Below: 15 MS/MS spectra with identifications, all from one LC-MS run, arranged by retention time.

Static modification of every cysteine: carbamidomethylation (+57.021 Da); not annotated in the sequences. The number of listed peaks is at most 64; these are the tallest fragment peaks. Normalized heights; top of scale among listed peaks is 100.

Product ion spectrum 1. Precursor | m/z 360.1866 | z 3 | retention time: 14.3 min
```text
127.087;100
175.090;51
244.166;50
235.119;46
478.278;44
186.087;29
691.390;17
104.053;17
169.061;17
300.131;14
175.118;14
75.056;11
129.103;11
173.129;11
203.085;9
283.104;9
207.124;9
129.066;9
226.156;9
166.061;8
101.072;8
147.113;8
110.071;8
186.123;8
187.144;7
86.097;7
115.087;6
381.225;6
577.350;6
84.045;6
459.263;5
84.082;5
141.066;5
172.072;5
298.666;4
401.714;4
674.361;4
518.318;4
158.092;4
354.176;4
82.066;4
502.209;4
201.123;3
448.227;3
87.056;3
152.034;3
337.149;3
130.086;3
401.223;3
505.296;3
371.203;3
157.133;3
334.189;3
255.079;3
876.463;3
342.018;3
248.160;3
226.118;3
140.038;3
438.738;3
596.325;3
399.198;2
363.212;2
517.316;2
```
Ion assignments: [(147.11, "y1"), (244.17, "y2"), (381.23, "y3"), (478.28, "y4"), (577.35, "y5"), (691.39, "y6"), (876.46, "y8"), (438.74, "y8(2+)"), (203.09, "b2"), (502.21, "b5"), (129.10, "y1-18"), (130.09, "y1-17"), (226.16, "y2-18"), (363.21, "y3-18"), (674.36, "y6-17"), (401.71, "y7-17(2+)"), (175.09, "a2"), (300.13, "int GQN"), (334.19, "int VPH"), (399.20, "int GQNV"), (448.23, "int NVPH"), (84.05, "immonium Q-17"), (84.08, "immonium K-17"), (87.06, "immonium N"), (101.07, "immonium Q"), (104.05, "immonium M"), (110.07, "immonium H")]
Ranking:
1. AMGQNVPHPK	confident, 99%
Cleavages seen: 7 of 9
Precursor neutral mass: 1077.538 Da

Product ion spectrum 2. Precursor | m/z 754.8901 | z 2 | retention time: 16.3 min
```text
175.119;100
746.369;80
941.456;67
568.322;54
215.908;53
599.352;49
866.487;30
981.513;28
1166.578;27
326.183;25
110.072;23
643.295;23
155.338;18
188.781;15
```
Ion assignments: [(175.12, "y1"), (568.32, "y6"), (866.49, "y9"), (981.51, "y10"), (643.30, "b5"), (941.46, "b8"), (1166.58, "b11"), (326.18, "y3-17"), (746.37, "prec-17(2+)"), (110.07, "immonium H")]
Ranking:
1. AYHRDNALPGAPAR	fairly confident, 90%
Cleavages seen: 5 of 13
Precursor neutral mass: 1507.766 Da

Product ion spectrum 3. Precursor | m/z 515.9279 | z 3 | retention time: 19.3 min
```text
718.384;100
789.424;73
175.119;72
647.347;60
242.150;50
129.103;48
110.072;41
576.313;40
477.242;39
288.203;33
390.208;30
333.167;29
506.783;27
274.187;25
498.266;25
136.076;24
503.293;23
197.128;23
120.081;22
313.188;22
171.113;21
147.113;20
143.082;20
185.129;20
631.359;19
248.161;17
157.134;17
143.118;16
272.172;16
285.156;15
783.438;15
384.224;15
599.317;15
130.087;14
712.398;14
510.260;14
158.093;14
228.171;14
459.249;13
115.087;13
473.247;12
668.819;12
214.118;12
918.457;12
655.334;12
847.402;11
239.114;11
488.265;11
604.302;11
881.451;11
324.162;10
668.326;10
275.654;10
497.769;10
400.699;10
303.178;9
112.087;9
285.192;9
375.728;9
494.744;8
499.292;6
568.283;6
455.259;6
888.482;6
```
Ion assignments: [(175.12, "y1"), (303.18, "y2"), (390.21, "y3"), (503.29, "y4"), (631.36, "y5"), (718.38, "y6"), (881.45, "y7"), (333.17, "b5(2+)"), (158.09, "y1-17"), (324.16, "b5-18(2+)"), (110.07, "immonium H"), (112.09, "immonium R-17"), (120.08, "immonium F"), (136.08, "immonium Y")]
Ranking:
1. HRHFSYSQLSQR	confident, 99%
Cleavages seen: 7 of 11
Precursor neutral mass: 1544.762 Da
Further peaks fit a co-eluting peptide: AAVAAAVSSGAR [z=2] - b2 143.08, b3 242.15, b4 313.19, b5 384.22, b6 455.26, y5 477.24, y6 576.31, y7 647.35, y9 789.42

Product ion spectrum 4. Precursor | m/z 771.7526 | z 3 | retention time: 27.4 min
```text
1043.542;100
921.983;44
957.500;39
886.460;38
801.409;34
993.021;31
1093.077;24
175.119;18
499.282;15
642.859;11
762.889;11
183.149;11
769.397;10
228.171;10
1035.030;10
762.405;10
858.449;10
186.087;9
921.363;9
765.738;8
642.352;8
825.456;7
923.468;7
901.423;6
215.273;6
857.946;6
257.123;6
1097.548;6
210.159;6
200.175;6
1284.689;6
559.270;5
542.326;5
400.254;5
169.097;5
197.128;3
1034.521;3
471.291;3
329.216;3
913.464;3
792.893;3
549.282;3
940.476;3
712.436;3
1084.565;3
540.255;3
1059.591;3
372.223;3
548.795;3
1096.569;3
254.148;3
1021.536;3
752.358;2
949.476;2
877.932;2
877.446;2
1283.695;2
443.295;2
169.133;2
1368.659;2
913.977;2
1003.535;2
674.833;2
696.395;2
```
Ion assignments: [(175.12, "y1"), (825.46, "y7"), (940.48, "y8"), (1096.57, "y9"), (548.80, "y9(2+)"), (674.83, "y11(2+)"), (801.41, "y14(2+)"), (857.95, "y15(2+)"), (886.46, "y16(2+)"), (921.98, "y17(2+)"), (957.50, "y18(2+)"), (993.02, "y19(2+)"), (1043.54, "y20(2+)"), (1093.08, "y21(2+)"), (228.17, "b2"), (329.22, "b3"), (400.25, "b4"), (471.29, "b5"), (542.33, "b6"), (712.44, "b8"), (923.47, "y8-17"), (792.89, "y14-17(2+)"), (877.45, "y16-18(2+)"), (913.46, "y17-17(2+)"), (1034.52, "y20-18(2+)"), (1035.03, "y20-17(2+)"), (1084.57, "y21-17(2+)"), (210.16, "b2-18"), (913.98, "b18-17(2+)"), (200.18, "a2"), (443.30, "a5"), (765.74, "prec-18(3+)"), (169.13, "int PV-28"), (197.13, "int PV"), (254.15, "int PVG"), (858.45, "y15(2+)+i")]
Ranking:
1. KVTAAAGLPVGHDRDELLHSAR	confident, 99%
Cleavages seen: 13 of 21
Precursor neutral mass: 2312.236 Da

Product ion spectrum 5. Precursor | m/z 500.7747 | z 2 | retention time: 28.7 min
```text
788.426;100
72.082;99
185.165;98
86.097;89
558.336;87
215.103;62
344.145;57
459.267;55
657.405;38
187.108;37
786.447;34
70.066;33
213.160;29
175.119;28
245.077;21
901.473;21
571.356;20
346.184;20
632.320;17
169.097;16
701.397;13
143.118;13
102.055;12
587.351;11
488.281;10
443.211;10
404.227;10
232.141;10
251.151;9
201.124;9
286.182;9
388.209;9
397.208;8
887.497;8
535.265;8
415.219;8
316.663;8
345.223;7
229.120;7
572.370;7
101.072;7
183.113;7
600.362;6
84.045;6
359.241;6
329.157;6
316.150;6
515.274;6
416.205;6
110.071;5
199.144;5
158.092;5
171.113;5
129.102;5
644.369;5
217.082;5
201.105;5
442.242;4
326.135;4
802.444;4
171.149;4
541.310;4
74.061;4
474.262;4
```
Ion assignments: [(175.12, "y1"), (232.14, "y2"), (346.18, "y3"), (459.27, "y4"), (558.34, "y5"), (657.41, "y6"), (786.45, "y7"), (901.47, "y8"), (215.10, "b2"), (344.15, "b3"), (443.21, "b4"), (158.09, "y1-17"), (329.16, "y3-17"), (442.24, "y4-17"), (541.31, "y5-17"), (326.14, "b3-18"), (187.11, "a2"), (316.15, "a3"), (415.22, "a4"), (171.15, "int VV-28"), (199.14, "int VV"), (201.12, "int EV-28"), (217.08, "int DE-28"), (229.12, "int EV"), (245.08, "int DE"), (72.08, "immonium V"), (84.05, "immonium E-18"), (86.10, "immonium L/I"), (102.06, "immonium E")]
Ranking:
1. VDEVVLNGR	confident, 99%
Cleavages seen: 8 of 8
Precursor neutral mass: 999.535 Da
Further peaks fit a co-eluting peptide: IVSGGIEAVR [z=2] - b2 213.16, y3 345.22, y5 587.35, y6 644.37, y7 701.40, y8 788.43, y9 887.50

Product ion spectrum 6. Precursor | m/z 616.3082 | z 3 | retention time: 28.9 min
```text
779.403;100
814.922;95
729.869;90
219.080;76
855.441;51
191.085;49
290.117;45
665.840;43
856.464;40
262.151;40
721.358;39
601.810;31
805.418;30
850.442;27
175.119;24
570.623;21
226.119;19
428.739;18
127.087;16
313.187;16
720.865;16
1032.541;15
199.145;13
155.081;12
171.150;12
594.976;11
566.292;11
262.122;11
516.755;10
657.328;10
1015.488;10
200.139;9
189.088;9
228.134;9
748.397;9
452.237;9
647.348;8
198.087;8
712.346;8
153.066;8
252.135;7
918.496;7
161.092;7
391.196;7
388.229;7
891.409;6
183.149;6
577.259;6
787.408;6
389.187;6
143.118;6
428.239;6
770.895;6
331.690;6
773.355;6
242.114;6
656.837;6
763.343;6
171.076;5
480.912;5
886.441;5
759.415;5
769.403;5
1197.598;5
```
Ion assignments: [(175.12, "y1"), (262.15, "y2"), (391.20, "y3"), (577.26, "y5"), (452.24, "y8(2+)"), (516.76, "y9(2+)"), (566.29, "y10(2+)"), (601.81, "y11(2+)"), (665.84, "y12(2+)"), (729.87, "y13(2+)"), (779.40, "y14(2+)"), (814.92, "y15(2+)"), (850.44, "y16(2+)"), (219.08, "b2"), (290.12, "b3"), (389.19, "b4"), (773.36, "y7-17"), (886.44, "y8-17"), (1015.49, "y9-17"), (656.84, "y12-18(2+)"), (657.33, "y12-17(2+)"), (720.87, "y13-18(2+)"), (721.36, "y13-17(2+)"), (770.90, "y14-17(2+)"), (155.08, "b2-64"), (226.12, "b3-64"), (191.09, "a2"), (262.12, "a3"), (594.98, "prec-64(3+)"), (200.14, "int VQ-28"), (228.13, "int VQ")]
Ranking:
1. M[+15.9949]AAVQQAVELGRGEESR	confident, 99%
Cleavages seen: 13 of 16
Precursor neutral mass: 1845.903 Da

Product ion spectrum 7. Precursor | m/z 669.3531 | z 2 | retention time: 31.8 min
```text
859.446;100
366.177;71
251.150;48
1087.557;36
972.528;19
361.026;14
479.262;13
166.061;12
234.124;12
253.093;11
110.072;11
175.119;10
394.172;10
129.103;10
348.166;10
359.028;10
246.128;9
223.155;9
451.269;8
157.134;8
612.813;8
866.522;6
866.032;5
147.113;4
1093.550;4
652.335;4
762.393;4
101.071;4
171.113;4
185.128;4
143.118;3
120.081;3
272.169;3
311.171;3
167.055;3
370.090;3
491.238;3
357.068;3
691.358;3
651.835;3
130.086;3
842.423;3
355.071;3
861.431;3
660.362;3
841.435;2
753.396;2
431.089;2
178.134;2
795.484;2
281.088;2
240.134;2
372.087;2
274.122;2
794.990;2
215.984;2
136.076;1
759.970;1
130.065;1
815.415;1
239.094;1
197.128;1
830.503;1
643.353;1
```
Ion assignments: [(175.12, "y1"), (491.24, "y5"), (691.36, "y7"), (762.39, "y8"), (859.45, "y9"), (972.53, "y10"), (1087.56, "y11"), (612.81, "y12(2+)"), (251.15, "b2"), (366.18, "b3"), (479.26, "b4"), (841.44, "y9-18"), (842.42, "y9-17"), (348.17, "b3-18"), (223.16, "a2"), (451.27, "a4"), (143.12, "int VA-28"), (171.11, "int VA"), (253.09, "int HD"), (110.07, "immonium H")]
Ranking:
1. LHDIPATVAGGMR	confident, 99%
Cleavages seen: 8 of 12
Precursor neutral mass: 1336.692 Da

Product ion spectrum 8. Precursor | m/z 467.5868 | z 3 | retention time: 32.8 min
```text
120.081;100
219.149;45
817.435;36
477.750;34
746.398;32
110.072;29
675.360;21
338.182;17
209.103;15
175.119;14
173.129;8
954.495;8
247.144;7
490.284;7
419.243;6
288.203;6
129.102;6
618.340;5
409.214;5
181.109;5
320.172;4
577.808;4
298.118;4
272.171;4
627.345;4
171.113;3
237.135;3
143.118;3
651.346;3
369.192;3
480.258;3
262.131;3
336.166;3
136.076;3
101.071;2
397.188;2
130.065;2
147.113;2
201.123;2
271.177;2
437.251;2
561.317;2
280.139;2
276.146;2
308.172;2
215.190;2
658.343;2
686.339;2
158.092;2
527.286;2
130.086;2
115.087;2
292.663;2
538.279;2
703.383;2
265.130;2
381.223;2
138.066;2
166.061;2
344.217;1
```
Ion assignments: [(175.12, "y1"), (288.20, "y2"), (419.24, "y3"), (490.28, "y4"), (561.32, "y5"), (618.34, "y6"), (675.36, "y7"), (338.18, "y7(2+)"), (746.40, "y8"), (817.44, "y9"), (954.50, "y10"), (477.75, "y10(2+)"), (527.29, "y11(2+)"), (577.81, "y12(2+)"), (627.35, "y13(2+)"), (247.14, "b2"), (292.66, "b5(2+)"), (158.09, "y1-17"), (271.18, "y2-17"), (219.15, "a2"), (173.13, "int VT-28"), (181.11, "int HA-28"), (201.12, "int VT"), (209.10, "int HA"), (237.14, "int VH"), (280.14, "int HAA"), (308.17, "int VHA"), (437.25, "int VTVH"), (110.07, "immonium H"), (120.08, "immonium F")]
Ranking:
1. FVTVHAAGGAAMIR	confident, 99%
Cleavages seen: 13 of 13
Precursor neutral mass: 1399.739 Da

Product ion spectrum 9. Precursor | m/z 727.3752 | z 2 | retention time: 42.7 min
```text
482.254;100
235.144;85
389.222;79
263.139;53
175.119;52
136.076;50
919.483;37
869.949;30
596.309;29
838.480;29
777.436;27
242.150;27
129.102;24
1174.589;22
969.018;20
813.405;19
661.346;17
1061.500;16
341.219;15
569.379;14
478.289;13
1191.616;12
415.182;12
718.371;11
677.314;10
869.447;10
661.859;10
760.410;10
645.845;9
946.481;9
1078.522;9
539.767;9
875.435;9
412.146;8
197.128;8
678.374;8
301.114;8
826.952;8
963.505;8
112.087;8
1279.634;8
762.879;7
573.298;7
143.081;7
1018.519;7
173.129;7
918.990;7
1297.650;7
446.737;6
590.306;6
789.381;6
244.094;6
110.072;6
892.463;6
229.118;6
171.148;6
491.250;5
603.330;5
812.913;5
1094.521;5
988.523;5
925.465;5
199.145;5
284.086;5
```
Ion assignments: [(175.12, "y1"), (478.29, "y3"), (678.37, "y5"), (777.44, "y6"), (389.22, "y6(2+)"), (892.46, "y7"), (446.74, "y7(2+)"), (963.51, "y8"), (482.25, "y8(2+)"), (1078.52, "y9"), (539.77, "y9(2+)"), (1191.62, "y10"), (596.31, "y10(2+)"), (645.85, "y11(2+)"), (263.14, "b2"), (491.25, "b4"), (677.31, "b6"), (1279.63, "b11"), (590.31, "y4-17"), (661.35, "y5-17"), (760.41, "y6-17"), (875.44, "y7-17"), (946.48, "y8-17"), (1061.50, "y9-17"), (1174.59, "y10-17"), (235.14, "a2"), (718.37, "prec-18(2+)"), (229.12, "int LD"), (415.18, "int LDAD"), (112.09, "immonium R-17"), (136.08, "immonium Y")]
Ranking:
1. YVLDADVAEFRR	confident, 99%
Cleavages seen: 9 of 11
Precursor neutral mass: 1452.736 Da

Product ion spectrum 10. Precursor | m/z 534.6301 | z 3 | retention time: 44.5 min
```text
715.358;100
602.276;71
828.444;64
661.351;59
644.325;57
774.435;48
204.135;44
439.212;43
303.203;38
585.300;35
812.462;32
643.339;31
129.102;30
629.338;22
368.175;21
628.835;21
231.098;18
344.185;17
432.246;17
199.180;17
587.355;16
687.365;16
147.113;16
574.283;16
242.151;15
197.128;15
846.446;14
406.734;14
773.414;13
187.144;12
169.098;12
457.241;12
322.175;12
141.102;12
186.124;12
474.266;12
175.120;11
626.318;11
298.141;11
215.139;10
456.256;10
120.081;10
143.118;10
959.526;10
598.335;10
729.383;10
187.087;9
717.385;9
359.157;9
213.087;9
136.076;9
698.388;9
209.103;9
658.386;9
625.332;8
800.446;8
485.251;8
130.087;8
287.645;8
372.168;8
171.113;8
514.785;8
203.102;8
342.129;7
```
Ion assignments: [(147.11, "y1"), (204.14, "y2"), (303.20, "y3"), (432.25, "y4"), (661.35, "y6"), (774.44, "y7"), (368.18, "b3"), (439.21, "b4"), (602.28, "b5"), (715.36, "b6"), (828.44, "b7"), (129.10, "y1-18"), (130.09, "y1-17"), (186.12, "y2-18"), (643.34, "y6-18"), (644.33, "y6-17"), (322.18, "y6-18(2+)"), (574.28, "a5"), (687.37, "a6"), (800.45, "a7"), (203.10, "int TE-28"), (209.10, "int HA"), (213.09, "int TE-18"), (231.10, "int TE"), (242.15, "int IQ"), (359.16, "int QTE"), (372.17, "int HAY"), (485.25, "int HAYI"), (136.08, "immonium Y")]
Ranking:
1. MVHAYILIQTEVGK	confident, 99%
Cleavages seen: 10 of 13
Precursor neutral mass: 1600.868 Da

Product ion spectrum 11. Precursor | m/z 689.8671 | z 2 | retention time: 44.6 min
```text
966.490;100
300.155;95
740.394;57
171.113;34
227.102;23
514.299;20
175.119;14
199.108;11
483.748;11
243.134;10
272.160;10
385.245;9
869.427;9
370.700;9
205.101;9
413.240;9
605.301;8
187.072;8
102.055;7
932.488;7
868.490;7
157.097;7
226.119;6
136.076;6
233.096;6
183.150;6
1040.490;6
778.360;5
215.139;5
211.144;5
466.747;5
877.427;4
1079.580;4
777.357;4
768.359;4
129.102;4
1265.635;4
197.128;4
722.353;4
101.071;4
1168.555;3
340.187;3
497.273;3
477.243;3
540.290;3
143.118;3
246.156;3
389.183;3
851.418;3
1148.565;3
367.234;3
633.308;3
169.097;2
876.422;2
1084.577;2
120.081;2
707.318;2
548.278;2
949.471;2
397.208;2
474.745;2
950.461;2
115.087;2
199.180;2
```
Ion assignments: [(175.12, "y1"), (514.30, "y4"), (740.39, "y6"), (370.70, "y6(2+)"), (966.49, "y8"), (483.75, "y8(2+)"), (1079.58, "y9"), (540.29, "y9(2+)"), (1265.64, "y11"), (171.11, "b2"), (300.16, "b3"), (413.24, "b4"), (497.27, "y4-17"), (949.47, "y8-17"), (474.75, "y8-18(2+)"), (143.12, "a2"), (272.16, "a3"), (385.25, "a4"), (183.15, "int LP-28"), (187.07, "int GE"), (199.11, "int PE-28"), (211.14, "int LP"), (227.10, "int PE"), (340.19, "int ELP"), (397.21, "int GELP"), (102.06, "immonium E")]
Ranking:
1. IGELPEPEPLER	confident, 99%
Cleavages seen: 7 of 11
Precursor neutral mass: 1377.720 Da
Further peaks fit a co-eluting peptide: IEALRPSFVSVTYGAGGSTR [z=3] - b2 243.13, y5 477.24, y6 548.28, y7 605.30, y8 768.36

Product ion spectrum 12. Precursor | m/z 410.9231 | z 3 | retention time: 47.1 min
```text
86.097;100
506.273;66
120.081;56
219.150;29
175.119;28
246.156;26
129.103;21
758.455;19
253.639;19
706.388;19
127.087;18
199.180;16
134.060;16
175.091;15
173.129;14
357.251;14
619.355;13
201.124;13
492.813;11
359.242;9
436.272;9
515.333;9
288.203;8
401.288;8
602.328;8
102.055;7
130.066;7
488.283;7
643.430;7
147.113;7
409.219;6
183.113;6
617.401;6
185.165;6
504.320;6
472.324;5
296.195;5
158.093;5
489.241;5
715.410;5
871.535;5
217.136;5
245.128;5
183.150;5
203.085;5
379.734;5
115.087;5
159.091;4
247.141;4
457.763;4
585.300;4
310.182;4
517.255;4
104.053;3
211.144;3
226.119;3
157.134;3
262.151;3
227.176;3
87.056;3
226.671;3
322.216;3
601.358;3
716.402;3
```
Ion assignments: [(175.12, "y1"), (288.20, "y2"), (401.29, "y3"), (515.33, "y4"), (643.43, "y5"), (322.22, "y5(2+)"), (758.46, "y6"), (379.73, "y6(2+)"), (871.54, "y7"), (436.27, "y7(2+)"), (492.81, "y8(2+)"), (247.14, "b2"), (158.09, "y1-17"), (219.15, "a2"), (199.18, "int LL-28"), (227.18, "int LL"), (86.10, "immonium L/I"), (87.06, "immonium N"), (120.08, "immonium F")]
Ranking:
1. FVLLDKNLIR	confident, 99%
Cleavages seen: 8 of 9
Precursor neutral mass: 1229.747 Da
Further peaks fit a co-eluting peptide: LSLPFSR [z=2] - b2 201.12, y2 262.15, y3 409.22, y4 506.27, y5 619.36, y6 706.39

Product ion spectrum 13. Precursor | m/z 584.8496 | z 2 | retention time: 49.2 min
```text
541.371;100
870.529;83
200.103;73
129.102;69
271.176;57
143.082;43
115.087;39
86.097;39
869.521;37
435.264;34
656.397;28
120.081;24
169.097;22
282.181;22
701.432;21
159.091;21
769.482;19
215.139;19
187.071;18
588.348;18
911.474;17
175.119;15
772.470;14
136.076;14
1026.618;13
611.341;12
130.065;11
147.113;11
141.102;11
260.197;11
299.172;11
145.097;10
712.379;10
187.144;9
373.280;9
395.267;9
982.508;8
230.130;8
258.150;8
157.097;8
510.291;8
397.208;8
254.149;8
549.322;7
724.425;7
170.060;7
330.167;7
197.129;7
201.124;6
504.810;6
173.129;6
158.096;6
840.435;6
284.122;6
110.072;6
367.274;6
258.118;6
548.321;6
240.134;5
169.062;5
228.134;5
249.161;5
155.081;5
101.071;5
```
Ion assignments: [(147.11, "y1"), (260.20, "y2"), (373.28, "y3"), (541.37, "y5"), (656.40, "y6"), (769.48, "y7"), (870.53, "y8"), (1026.62, "y10"), (143.08, "b2"), (200.10, "b3"), (299.17, "b4"), (129.10, "y1-18"), (504.81, "y10-18(2+)"), (115.09, "a2"), (271.18, "a4"), (141.10, "int PA-28"), (157.10, "int GV"), (169.10, "int PA"), (173.13, "int VT-28"), (187.14, "int TL-28"), (197.13, "int TL-18"), (201.12, "int VT"), (215.14, "int TL"), (228.13, "int AGV"), (282.18, "int PAL"), (284.12, "int DPA"), (330.17, "int TLD"), (395.27, "int PALL"), (397.21, "int LDPA"), (86.10, "immonium L/I")]
Ranking:
1. AAGVTLDPALLK	confident, 99%
Cleavages seen: 9 of 11
Precursor neutral mass: 1167.685 Da

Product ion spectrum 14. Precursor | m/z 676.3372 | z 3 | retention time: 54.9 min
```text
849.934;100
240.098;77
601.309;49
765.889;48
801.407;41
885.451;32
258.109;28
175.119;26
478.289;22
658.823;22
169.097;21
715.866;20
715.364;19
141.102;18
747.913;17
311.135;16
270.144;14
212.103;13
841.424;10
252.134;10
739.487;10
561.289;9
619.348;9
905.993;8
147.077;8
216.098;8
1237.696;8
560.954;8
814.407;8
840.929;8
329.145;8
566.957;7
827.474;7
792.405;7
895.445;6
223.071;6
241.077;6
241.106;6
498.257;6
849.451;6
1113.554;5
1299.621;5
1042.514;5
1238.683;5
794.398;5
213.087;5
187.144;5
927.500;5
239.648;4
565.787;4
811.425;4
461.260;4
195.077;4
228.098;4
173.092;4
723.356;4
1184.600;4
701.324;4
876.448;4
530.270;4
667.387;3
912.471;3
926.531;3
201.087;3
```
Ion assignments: [(175.12, "y1"), (478.29, "y3"), (239.65, "y3(2+)"), (811.43, "y6"), (912.47, "y7"), (530.27, "y8(2+)"), (565.79, "y9(2+)"), (601.31, "y10(2+)"), (658.82, "y11(2+)"), (715.36, "y12(2+)"), (765.89, "y13(2+)"), (801.41, "y14(2+)"), (849.93, "y15(2+)"), (566.96, "y15(3+)"), (885.45, "y16(2+)"), (258.11, "b2"), (329.15, "b3"), (461.26, "y3-17"), (723.36, "y5-17"), (794.40, "y6-17"), (895.45, "y7-17"), (1042.51, "y8-17"), (1113.55, "y9-17"), (1299.62, "y11-17"), (792.41, "y14-18(2+)"), (840.93, "y15-18(2+)"), (841.42, "y15-17(2+)"), (876.45, "y16-18(2+)"), (240.10, "b2-18"), (311.14, "b3-18"), (141.10, "int AP-28"), (169.10, "int AP"), (173.09, "int AT"), (252.13, "int PAT-18"), (270.14, "int PAT"), (498.26, "int PATID"), (715.87, "y12(2+)+i")]
Ranking:
1. EQAPATIDAAFTAFDFRR	confident, 99%
Cleavages seen: 13 of 17
Precursor neutral mass: 2025.990 Da

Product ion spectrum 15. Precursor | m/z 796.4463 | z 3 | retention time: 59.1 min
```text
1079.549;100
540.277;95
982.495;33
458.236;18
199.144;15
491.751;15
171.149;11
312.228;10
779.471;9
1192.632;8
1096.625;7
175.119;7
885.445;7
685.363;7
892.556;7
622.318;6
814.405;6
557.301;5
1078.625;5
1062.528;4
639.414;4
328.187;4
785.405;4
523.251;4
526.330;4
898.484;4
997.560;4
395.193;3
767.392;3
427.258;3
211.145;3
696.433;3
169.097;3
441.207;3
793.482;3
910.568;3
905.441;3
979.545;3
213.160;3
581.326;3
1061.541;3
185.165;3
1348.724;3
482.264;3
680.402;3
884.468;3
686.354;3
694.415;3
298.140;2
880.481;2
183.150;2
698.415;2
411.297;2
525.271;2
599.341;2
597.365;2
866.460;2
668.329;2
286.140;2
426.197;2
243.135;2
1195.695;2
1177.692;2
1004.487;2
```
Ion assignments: [(175.12, "y1"), (458.24, "y4"), (557.30, "y5"), (685.36, "y6"), (814.41, "y7"), (885.45, "y8"), (982.50, "y9"), (491.75, "y9(2+)"), (1079.55, "y10"), (540.28, "y10(2+)"), (1192.63, "y11"), (1348.72, "y13"), (199.14, "b2"), (312.23, "b3"), (411.30, "b4"), (639.41, "b6"), (696.43, "b7"), (910.57, "b9"), (1096.63, "b11"), (1195.70, "b12"), (441.21, "y4-17"), (1061.54, "y10-18"), (1062.53, "y10-17"), (779.47, "b8-18"), (892.56, "b9-18"), (1177.69, "b12-18"), (171.15, "a2"), (169.10, "int PA"), (183.15, "int LP-28"), (185.17, "int VL-28"), (211.15, "int LP"), (213.16, "int VL"), (243.14, "int IE"), (286.14, "int DLG"), (298.14, "int PAE"), (328.19, "int LVD"), (395.19, "int PPAE"), (426.20, "int PAEQ"), (427.26, "int VLVD"), (523.25, "int PPAEQ"), (525.27, "int PAEQV"), (622.32, "int PPAEQV")]
Ranking:
1. VVLVDLGTIEGVLPPAEQVPGER	confident, 99%
Cleavages seen: 17 of 22
Precursor neutral mass: 2386.317 Da

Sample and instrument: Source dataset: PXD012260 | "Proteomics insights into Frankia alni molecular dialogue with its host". Sample origin: Frankia alni ACN14a. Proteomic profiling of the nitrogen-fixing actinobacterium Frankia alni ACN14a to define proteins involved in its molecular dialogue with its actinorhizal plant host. Recorded for this sample: strain: ACN14a. Cleavage enzyme: trypsin. Spectrometer: Q Exactive.